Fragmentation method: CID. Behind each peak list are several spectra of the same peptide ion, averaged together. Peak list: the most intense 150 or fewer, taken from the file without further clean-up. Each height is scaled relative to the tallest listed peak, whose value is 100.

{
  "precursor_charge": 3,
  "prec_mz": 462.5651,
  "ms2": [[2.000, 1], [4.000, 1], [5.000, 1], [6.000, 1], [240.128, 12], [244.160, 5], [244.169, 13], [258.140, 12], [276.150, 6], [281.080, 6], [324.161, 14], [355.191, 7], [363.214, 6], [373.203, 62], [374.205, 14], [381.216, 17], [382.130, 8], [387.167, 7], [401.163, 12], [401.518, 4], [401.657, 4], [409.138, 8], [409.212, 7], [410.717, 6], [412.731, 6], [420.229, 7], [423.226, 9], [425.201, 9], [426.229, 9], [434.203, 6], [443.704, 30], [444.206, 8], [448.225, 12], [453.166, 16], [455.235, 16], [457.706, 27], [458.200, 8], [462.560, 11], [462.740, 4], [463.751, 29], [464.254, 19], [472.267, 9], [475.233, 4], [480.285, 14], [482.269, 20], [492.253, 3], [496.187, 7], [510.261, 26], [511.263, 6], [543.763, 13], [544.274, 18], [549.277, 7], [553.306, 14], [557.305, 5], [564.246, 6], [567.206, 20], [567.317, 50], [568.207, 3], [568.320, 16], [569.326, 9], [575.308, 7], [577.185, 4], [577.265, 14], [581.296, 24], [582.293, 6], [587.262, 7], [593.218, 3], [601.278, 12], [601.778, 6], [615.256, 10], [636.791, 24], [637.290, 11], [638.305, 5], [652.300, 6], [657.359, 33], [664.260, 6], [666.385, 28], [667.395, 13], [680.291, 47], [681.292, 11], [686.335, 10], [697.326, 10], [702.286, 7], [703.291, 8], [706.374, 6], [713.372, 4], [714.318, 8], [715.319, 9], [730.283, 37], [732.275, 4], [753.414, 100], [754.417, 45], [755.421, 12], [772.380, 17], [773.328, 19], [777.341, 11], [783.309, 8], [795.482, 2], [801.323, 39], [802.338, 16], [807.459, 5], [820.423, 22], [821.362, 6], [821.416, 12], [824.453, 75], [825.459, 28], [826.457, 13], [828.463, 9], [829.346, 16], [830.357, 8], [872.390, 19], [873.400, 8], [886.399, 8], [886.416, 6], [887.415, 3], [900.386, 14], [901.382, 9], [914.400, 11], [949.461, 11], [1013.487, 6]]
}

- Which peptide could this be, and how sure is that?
  LADHEGGPHVPEK
How sure: 99%

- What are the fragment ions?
  373.203  y3
680.291  b7
457.706  b9^2
636.791  y12^2
820.423  y8
453.166  int(ADHE)
455.235  y4-NH3
374.205  y3 M+1
543.763  y10^2
258.140  y2-H2O
821.416  y8 M+1
601.278  y11^2
777.341  b8
637.290  y12^2 M+1
462.560  p^3
681.292  b7 M+1
949.461  y9
914.400  b9
472.267  y4
886.399  a9
458.200  b9^2 M+1
382.130  int(DHE)
355.191  y3-H2O
276.150  y2
410.717  y8^2
1013.487  b10
706.374  y6
601.778  y11^2 M+1
652.300  a7
475.233  y9^2
887.415  a9 M+1

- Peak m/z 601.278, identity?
  m/z 601.278 corresponds to y11^2, i.e. the last 11 residues (DHEGGPHVPEK), charge 2+.

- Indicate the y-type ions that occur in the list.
  y2, y3, y4, y6, y8, y9, y10, y11 and y12.

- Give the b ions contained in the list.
  b7, b8, b9 and b10.